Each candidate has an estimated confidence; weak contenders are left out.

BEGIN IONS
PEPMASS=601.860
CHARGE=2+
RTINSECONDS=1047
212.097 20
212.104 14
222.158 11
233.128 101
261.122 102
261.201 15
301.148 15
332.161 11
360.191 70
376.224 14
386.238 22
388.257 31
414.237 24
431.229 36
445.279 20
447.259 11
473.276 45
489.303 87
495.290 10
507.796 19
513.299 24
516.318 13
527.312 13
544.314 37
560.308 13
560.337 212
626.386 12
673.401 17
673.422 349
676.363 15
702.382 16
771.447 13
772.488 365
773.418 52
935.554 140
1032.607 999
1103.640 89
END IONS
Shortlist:
* VAPYVLATGAIK 0.99
Mods: none | Elemental formula: C57H95N13O15 | Calculated monoisotopic mass: 1201.7071 Da | Bonds covered: 8 of 11 | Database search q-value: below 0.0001 | Source protein: Uncharacterized oxidoreductase YNL181W (PBR1, P53878) | Location: 26-37 | Protein's organism: Saccharomyces cerevisiae
Fragment assignments:
* 233.128 = int PY-CO
* 261.122 = int PY
* 301.148 = int ATGA
* 332.161 = int APY
* 360.191 = int PYV
* 376.224 = int YVL
* 388.257 = y4
* 431.229 = b4
* 447.259 = int YVLA
* 473.276 = int PYVL
* 489.303 = y5
* 507.796 = y10-H2O++
* 544.314 = int PYVLA
* 560.337 = y6
* 673.422 = y7
* 772.488 = y8
* 935.554 = y9
* 1032.607 = y10
* 1103.640 = y11

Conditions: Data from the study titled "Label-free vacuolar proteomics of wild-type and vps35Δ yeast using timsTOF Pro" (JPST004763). Derived from Saccharomyces cerevisiae. Sample conditions: strain: BY4741; material: isolated vacuoles; genotype: vps35 deletion; time: stationary phase. The peptides come from proteins digested with trypsin. Instrument | timsTOF Pro.